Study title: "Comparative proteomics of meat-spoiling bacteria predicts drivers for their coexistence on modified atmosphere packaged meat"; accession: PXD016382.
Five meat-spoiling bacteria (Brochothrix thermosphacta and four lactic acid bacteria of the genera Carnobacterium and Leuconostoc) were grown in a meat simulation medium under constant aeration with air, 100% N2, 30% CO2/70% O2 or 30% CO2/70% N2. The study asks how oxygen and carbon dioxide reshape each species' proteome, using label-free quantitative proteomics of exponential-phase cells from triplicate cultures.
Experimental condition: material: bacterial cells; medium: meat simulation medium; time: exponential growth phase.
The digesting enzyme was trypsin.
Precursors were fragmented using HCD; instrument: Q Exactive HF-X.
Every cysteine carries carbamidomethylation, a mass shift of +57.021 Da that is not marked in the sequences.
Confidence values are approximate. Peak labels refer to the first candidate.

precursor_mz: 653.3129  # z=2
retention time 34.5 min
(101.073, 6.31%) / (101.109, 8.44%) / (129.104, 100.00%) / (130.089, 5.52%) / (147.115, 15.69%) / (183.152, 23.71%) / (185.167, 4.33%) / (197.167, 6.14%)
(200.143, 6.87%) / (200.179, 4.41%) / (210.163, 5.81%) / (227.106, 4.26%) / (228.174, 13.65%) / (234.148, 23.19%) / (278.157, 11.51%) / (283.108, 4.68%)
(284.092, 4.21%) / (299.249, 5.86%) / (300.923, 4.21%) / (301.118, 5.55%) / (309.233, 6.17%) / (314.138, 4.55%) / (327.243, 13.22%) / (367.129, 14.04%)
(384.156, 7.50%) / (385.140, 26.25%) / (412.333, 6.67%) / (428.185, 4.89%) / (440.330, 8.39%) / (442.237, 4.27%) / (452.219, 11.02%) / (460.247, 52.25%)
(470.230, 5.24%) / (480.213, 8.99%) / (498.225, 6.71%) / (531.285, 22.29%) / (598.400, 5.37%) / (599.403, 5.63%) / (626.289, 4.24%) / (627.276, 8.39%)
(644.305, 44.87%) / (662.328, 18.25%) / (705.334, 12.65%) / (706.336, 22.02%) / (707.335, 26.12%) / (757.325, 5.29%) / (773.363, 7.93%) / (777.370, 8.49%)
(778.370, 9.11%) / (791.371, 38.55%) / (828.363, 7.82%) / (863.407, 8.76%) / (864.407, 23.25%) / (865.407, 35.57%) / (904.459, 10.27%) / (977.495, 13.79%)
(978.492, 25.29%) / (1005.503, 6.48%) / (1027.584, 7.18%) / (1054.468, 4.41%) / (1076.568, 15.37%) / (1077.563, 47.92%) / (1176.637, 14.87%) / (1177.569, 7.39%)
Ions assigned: 147.115 y(1), 234.148 y(2), 460.247 y(4), 531.285 y(5), 662.328 y(6), 791.371 y(7), 904.459 y(8), 1005.503 y(9), 301.118 b(3), 129.104 y(1)-H2O, 130.089 y(1)-NH3, 442.237 y(4)-H2O, 773.363 y(7)-H2O, 283.108 b(3)-H2O, 284.092 b(3)-NH3, 384.156 b(4)-H2O, 385.140 b(4)-NH3, 498.225 b(5)-NH3, 626.289 b(6)-H2O, 627.276 b(6)-NH3, 757.325 b(7)-H2O, 828.363 b(8)-H2O, 1054.468 b(10)-H2O, 101.073 a(1), 644.305 p-H2O^2+, 314.138 internal PES, 101.109 immonium K
Call: QGDTIEMAPESK (almost certain, 99%)
Elemental formula: C53H88N14O22S
Calculated monoisotopic mass: 1304.5918 Da
Explained intensity: 50%
Bond coverage: 8 of 11
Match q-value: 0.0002
Neutral mass: 1304.611 Da
Probably mixed in: KVVISAPASGDMK, charge 2, m/z 651.87; its peaks: 228.174 b(2), 278.157 y(2), 327.243 b(3), 440.330 b(4), 598.400 b(6), 705.334 y(7), 863.407 y(9)